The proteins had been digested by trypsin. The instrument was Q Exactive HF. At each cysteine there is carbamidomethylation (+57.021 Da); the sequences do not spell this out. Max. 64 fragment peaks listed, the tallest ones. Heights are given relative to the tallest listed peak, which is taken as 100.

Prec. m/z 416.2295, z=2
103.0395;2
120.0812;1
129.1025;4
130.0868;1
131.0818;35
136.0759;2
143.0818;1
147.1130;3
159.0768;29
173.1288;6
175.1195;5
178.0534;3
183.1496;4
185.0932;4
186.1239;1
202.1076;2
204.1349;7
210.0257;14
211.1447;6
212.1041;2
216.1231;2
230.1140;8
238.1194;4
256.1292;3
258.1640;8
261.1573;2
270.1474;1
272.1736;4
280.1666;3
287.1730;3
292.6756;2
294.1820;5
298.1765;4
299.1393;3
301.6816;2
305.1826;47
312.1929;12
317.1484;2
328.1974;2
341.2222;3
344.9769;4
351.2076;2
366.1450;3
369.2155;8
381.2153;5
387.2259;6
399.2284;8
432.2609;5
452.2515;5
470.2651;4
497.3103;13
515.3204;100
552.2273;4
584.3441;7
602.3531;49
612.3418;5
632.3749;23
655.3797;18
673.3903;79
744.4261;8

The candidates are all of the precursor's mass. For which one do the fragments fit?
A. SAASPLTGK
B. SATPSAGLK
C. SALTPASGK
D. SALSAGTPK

(A)
Counting the matched b and y ions gives 12 for A, 4 for B, 6 for C and 4 for D.

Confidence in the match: 90%
Explained peaks:
m/z 515.3204: y5
m/z 673.3903: y7
m/z 602.3531: y6
m/z 305.1826: y3
m/z 131.0818: a2
m/z 159.0768: b2
m/z 655.3797: y7-H2O
m/z 497.3103: y5-H2O
m/z 312.1929: PLT internal
m/z 744.4261: y8
m/z 258.1640: y5²⁺
m/z 369.2155: ASPL internal
m/z 230.1140: b3
m/z 399.2284: SPLT internal
m/z 204.1349: y2
m/z 584.3441: y6-H2O
m/z 211.1447: PL internal
m/z 294.1820: PLT-H2O internal
m/z 238.1194: ASP-H2O internal
m/z 183.1496: PL-CO internal
m/z 185.0932: SP internal
m/z 298.1765: SPL internal
m/z 129.1025: y1-H2O
m/z 287.1730: y3-H2O
m/z 147.1130: y1
m/z 256.1292: ASP internal
m/z 280.1666: SPL-H2O internal
m/z 299.1393: b4-H2O
m/z 292.6756: y6-H2O²⁺
m/z 301.6816: y6²⁺
m/z 212.1041: b3-H2O
m/z 317.1484: b4
m/z 328.1974: y7-H2O²⁺
m/z 186.1239: y2-H2O
m/z 143.0818: AA internal
m/z 130.0868: y1-NH3